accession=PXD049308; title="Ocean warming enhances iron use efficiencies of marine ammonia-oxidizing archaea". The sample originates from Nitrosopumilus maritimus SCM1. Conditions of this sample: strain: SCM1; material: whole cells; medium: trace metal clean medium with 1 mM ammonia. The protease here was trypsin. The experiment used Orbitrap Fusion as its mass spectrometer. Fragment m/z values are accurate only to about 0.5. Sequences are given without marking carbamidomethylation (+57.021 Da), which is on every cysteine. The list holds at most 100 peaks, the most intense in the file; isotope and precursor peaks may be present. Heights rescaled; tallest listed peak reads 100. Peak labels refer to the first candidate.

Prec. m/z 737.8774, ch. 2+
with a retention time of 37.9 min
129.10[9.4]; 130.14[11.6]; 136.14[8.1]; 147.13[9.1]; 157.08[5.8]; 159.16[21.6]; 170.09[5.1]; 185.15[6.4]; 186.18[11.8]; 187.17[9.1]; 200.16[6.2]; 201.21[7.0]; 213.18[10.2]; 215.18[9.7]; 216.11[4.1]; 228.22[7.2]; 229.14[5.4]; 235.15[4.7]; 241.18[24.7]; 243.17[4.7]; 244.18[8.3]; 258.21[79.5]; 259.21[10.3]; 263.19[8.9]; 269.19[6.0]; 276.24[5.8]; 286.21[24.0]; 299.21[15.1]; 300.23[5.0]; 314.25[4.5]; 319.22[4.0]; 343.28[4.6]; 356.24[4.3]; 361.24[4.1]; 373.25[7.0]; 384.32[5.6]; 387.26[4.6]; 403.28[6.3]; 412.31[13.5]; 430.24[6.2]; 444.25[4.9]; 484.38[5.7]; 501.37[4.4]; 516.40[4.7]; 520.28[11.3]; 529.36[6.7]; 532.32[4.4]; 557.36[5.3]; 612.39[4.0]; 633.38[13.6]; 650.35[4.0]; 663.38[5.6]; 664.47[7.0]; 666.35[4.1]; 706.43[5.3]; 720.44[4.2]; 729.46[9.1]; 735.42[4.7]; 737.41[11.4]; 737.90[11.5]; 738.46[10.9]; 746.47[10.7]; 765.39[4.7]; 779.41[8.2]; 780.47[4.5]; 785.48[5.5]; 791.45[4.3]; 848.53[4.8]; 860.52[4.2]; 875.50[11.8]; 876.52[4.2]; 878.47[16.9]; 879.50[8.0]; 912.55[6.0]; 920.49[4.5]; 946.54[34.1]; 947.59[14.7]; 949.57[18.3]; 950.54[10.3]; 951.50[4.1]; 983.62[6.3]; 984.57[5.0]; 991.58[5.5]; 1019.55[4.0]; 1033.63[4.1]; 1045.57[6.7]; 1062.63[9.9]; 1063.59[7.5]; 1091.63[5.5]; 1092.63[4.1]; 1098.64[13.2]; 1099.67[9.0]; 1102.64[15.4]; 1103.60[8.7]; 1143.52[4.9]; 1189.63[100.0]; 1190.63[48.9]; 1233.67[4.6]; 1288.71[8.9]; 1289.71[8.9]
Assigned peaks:
mz,ion
147.13,y1+
276.24,y2+
520.28,y4+
633.38,y5+
746.47,y6+
875.50,y7+
946.54,y8+
1045.57,y9+
1102.64,y10+
1189.63,y11+
1288.71,y12+
286.21,b2+
373.25,b3+
430.24,b4+
529.36,b5+
129.10,y1-H2O+
130.14,y1-NH3+
387.26,y3-H2O+
412.31,b4-H2O+
258.21,a2+
501.37,a5+
876.52,y7+ isotope
947.59,y8+ isotope
1103.60,y10+ isotope
1190.63,y11+ isotope
1289.71,y12+ isotope
Proposed peptide: WVSGVAEILDEEK, 99%
Mass error: +3.5 ppm
Matched intensity: 47%
Protein match: Pyridoxamine 5'-phosphate oxidase family protein (Nmar_1094, A9A4L2)
Location: 81-93
Neutral mass: 1473.740 Da